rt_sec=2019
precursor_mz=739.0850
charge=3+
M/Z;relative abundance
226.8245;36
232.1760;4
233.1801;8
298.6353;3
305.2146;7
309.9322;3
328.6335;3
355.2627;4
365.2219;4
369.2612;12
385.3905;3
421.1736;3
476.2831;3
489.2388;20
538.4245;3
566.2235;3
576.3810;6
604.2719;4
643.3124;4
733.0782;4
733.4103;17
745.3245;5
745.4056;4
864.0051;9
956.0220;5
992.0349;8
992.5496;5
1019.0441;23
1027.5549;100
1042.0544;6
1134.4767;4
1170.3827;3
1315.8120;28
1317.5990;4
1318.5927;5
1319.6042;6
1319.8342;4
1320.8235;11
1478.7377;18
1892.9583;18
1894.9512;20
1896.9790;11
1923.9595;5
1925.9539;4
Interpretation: (+304.21)-K(+304.21)PNAC(+57.02)K(+304.21)DEQGR
ID confidence: 90%
Alternative assignments: n/a
PTMs: a TMTpro tag on the N-terminus, a TMTpro tag on K1, carbamidomethylation on C5 and a TMTpro tag on K6
Chemical formula: C75[13C]21H162N22[15N]6O28S
Mass error: -1.3 ppm
Intensity explained: 21%
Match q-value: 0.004
Neutral mass: 2214.233 Da
Stretches of unproven order: P2-K6, E8-Q9, G10-R11
Explained peaks: 489.2388 -> y4, 604.2719 -> y5, 1478.7377 -> y10, 369.2612 -> b1++, 864.0051 -> b7++, 992.5496 -> b9++, 733.0782 -> parent-H2O+++, 733.4103 -> parent-NH3+++, 305.2146 -> cleaved tag

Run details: Protein cleavage by trypsin. Data were collected on Orbitrap Fusion Lumos.